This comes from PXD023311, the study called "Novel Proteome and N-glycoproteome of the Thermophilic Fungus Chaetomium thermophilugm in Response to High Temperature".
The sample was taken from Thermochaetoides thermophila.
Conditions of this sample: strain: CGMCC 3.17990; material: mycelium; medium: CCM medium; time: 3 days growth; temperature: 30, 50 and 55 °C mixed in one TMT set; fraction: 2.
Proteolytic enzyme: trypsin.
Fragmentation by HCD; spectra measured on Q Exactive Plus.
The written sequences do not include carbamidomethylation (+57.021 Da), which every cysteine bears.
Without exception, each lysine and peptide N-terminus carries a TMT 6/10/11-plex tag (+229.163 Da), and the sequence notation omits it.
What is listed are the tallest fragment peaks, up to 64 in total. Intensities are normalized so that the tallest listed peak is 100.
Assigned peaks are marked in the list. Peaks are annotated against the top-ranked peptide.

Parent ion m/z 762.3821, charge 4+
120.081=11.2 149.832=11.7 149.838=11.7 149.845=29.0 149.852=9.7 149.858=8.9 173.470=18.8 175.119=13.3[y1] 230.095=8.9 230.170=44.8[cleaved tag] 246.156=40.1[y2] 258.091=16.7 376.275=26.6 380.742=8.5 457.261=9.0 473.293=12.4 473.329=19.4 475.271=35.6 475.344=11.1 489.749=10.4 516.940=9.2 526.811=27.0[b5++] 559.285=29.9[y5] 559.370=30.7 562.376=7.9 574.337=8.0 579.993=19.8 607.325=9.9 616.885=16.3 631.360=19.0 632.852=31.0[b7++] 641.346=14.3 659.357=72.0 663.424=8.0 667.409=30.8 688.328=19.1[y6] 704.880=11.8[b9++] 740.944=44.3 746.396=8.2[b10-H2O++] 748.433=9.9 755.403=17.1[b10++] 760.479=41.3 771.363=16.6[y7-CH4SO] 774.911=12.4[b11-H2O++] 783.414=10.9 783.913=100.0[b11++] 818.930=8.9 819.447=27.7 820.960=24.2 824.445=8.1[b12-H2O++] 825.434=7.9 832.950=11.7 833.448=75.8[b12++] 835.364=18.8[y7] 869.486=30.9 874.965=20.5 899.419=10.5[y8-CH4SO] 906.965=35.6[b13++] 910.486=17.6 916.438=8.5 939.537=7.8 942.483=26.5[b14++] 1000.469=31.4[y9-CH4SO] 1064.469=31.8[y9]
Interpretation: STYKNPDGSTGVM[Oxidation]AVTQM[Oxidation]EPTDAR, 90%
Modifications: oxidation on M13 and oxidation on M18
Formula: C121[13C]8H210N32[15N]2O46S2
Precursor error: +6.7 ppm
Backbone bonds with an ion: 14 of 23
From protein: Aminopeptidase (CTHT_0067310, G0SGR7)
Location: 131-154
Taxon: Chaetomium thermophilum